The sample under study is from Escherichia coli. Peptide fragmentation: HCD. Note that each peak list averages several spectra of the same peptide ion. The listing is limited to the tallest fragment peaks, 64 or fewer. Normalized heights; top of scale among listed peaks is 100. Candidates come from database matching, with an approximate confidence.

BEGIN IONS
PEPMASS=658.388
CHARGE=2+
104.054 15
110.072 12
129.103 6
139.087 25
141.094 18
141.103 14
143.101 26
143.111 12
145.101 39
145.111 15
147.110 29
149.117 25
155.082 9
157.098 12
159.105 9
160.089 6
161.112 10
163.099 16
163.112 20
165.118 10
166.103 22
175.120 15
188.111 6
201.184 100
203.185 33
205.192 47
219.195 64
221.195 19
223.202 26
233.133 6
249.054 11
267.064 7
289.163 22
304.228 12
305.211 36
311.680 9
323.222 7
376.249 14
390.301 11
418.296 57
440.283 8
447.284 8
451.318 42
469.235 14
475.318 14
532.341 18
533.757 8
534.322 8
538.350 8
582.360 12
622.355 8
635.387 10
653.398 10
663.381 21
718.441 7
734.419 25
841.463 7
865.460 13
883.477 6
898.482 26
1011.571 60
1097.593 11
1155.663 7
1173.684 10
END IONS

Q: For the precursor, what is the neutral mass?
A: By the relation M = (m/z − 1.00728) × 2, M is 1314.761 Da.

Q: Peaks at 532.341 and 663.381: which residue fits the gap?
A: Measured gap 131.040 versus residue mass 131.040: a match to methionine (M).

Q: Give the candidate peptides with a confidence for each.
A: [iTRAQ8plex]-LGGMAMK[iTRAQ8plex]
Confidence: confident

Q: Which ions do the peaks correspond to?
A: y1 (451.318); y2 (582.360); y3 (653.398); y5 (841.463); y6 (898.482); b1 (418.296); b2 (475.318); b3 (532.341); b4 (663.381); b5 (734.419); b6 (865.460); y3-18 (635.387); a1 (390.301); Imm-M (104.054); cleaved tag (305.211)

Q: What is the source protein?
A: Glutamate decarboxylase alpha (gadA, P69908), residues 132 to 138; number of other genes with the same peptide: 1.